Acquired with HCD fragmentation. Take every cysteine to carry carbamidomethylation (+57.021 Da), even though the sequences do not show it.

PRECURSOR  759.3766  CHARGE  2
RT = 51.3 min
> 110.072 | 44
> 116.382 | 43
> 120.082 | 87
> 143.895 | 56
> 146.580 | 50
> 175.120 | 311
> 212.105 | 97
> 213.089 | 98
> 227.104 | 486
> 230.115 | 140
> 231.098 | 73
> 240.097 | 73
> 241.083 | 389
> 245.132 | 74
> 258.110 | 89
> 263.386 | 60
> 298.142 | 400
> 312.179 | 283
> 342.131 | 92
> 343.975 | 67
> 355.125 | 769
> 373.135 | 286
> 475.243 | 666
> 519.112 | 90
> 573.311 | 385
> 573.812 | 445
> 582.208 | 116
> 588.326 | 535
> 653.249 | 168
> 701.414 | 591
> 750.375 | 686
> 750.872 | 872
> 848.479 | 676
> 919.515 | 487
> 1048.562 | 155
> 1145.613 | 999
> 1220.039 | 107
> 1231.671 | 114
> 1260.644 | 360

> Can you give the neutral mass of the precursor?
Applying (m/z − 1.00728) × 2 yields 1516.739 Da.

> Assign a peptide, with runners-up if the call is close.
QEDPEAFLLYHR 99%

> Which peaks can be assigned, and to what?
110.072: H immonium, 120.082: F immonium, 175.120: y1, 213.089: internal-DP, 227.104: internal-PE, 230.115: a2, 240.097: b2-H2O, 241.083: b2-NH3, 258.110: b2, 298.142: internal-PEA, 312.179: y2, 342.131: internal-EDP, 355.125: b3-H2O, 373.135: b3, 475.243: y3, 573.311: y9++, 573.812: y9++ 13C, 582.208: b5-NH3, 588.326: y4, 653.249: b6-NH3, 701.414: y5, 750.375: parent-H2O++, 750.872: parent-NH3++, 848.479: y6, 919.515: y7, 1048.562: y8, 1145.613: y9, 1260.644: y10

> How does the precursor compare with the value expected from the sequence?
Calculated m/z: 759.3728; error: +5.0 ppm.

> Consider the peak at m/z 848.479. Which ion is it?
The peak at m/z 848.479 is the ion y6, which here means the last 6 residues (FLLYHR), charge 1+.

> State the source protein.
Ribosomal RNA-processing protein 8 (RRP8, O43159), residues 271 to 282.

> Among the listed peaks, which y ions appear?
y1, y2, y3, y4, y5, y6, y7, y8, y9 and y10.